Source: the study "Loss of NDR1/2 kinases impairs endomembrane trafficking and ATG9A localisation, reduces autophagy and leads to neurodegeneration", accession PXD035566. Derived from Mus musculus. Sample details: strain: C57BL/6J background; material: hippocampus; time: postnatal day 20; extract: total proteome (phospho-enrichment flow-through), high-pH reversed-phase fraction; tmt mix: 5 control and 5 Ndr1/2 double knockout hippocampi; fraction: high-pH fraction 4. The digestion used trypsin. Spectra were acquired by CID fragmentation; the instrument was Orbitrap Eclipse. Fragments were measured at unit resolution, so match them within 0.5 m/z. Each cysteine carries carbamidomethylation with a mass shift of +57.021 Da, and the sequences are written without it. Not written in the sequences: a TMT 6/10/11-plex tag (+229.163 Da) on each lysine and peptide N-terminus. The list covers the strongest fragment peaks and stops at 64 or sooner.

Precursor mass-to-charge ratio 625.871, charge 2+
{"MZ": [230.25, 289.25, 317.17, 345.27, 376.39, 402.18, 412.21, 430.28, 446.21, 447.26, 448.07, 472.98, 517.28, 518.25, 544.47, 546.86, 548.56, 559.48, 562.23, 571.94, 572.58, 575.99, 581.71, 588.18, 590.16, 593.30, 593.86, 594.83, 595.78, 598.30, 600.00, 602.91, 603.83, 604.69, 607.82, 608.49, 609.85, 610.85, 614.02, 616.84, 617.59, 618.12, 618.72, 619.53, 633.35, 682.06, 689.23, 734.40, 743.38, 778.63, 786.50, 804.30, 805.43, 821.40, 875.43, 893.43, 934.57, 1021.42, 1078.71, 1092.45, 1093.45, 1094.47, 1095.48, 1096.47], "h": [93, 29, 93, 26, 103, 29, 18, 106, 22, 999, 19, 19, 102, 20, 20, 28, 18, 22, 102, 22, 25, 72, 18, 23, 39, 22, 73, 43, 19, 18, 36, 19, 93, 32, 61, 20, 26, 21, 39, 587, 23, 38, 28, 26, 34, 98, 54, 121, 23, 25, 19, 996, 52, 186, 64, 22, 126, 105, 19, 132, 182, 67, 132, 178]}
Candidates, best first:
1. SP(ox)SVSTAK, favoured, 80%
2. SLWMGAK, outside chance, 10%
Another sequence also explains some of the peaks.
Marked peaks (best match): y1+ +K at 376.39, y2+ +A at 447.26, y5+ +VST at 734.40, y6+ +S at 821.40, y7+ +P(ox) at 934.57, b1+ +S at 317.17, b2+ +P(ox) at 430.28, b3+ +S at 517.28, b6+ +VST at 804.30, b7+ +A at 875.43, b2-H2O+ at 412.21, b4-H2O+ at 598.30, a1+ at 289.25, a2+ at 402.18, prec-H2O++ at 616.84, y2+ 13C at 448.07, b3+ 13C at 518.25, b6+ 13C at 805.43